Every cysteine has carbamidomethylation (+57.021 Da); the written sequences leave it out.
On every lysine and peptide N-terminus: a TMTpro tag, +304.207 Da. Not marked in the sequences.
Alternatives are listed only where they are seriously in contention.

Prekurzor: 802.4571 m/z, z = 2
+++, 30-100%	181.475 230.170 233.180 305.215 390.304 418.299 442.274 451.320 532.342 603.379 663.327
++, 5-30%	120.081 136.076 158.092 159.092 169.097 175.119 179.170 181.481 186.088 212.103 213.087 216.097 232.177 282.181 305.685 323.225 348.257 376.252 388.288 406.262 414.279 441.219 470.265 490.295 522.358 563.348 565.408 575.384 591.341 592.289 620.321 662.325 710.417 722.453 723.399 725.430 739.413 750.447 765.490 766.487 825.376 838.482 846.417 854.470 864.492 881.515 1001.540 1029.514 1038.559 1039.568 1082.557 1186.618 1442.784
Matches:
1) INAFNW[Dioxidation]AK: 0.90
Formula: C62[13C]14H116N14[15N]4O19
Precursor error: -1.2 ppm
Backbone bonds with an ion: 7 of 7
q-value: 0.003
Measured neutral mass: 1602.900 Da
Fragment ions: y1 451.320, y2 522.358, y4 854.470, y5 1001.540, y7 1186.618, b1 418.299, b2 532.342, b3 603.379, b4 750.447, b5 864.492, b6 1082.557, y3-NH3 723.399, a1 390.304, a3 575.384, a4 722.453, F immonium 120.081, W immonium 159.092, cleaved tag 305.215

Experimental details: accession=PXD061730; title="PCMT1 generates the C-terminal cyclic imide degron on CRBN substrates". Organisms in this study: Homo sapiens and Mus musculus. Sample conditions: run type: fraction series; material: hippocampus; tmt channels: wild type and Crbn knockout mice (4 each); fraction: 14. Enzyme used for proteolysis: trypsin. Which instrument and fragmentation? Orbitrap Eclipse and HCD.